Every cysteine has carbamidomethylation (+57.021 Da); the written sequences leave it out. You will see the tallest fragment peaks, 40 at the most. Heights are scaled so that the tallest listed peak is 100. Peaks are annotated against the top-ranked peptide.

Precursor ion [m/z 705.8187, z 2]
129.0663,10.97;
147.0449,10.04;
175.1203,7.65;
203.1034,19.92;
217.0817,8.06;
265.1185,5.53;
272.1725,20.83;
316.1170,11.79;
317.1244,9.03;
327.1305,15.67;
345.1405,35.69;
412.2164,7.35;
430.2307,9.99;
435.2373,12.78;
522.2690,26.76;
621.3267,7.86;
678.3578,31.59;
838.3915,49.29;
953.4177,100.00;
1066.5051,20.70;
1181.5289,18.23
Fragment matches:
175.1203: y1
272.1725: y2
435.2373: y3
522.2690: y4
678.3578: y6
838.3915: y7
953.4177: y8
1066.5051: y9
1181.5289: y10
129.0663: b2
345.1405: b4
327.1305: b4-H2O
217.0817: internal TD
Leading candidate: AGTDIDCGVSYPR
Conf.: secure
PTMs: only the fixed ones; Chemical formula: C58H91N17O22S; Calculated mass: 1409.6245 Da; Share of listed intensity explained: 81%; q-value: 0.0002; Protein: Exo-1,4-beta-xylosidase xlnD (xlnD, Q2UR38); Taxon: Aspergillus oryzae; Neutral mass: 1409.623 Da; Order taken from the database: A1-G2, G8-V9

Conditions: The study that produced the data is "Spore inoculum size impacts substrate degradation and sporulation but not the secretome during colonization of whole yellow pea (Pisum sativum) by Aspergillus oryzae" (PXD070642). Species listed for the study: Lathyrus oleraceus and Aspergillus oryzae RIB40. Experimental condition: material: aqueous extract of colonized pea; time: 7 days; medium: whole yellow pea (solid-state fermentation). Protease: trypsin. The spectra were recorded on Orbitrap Exploris 480.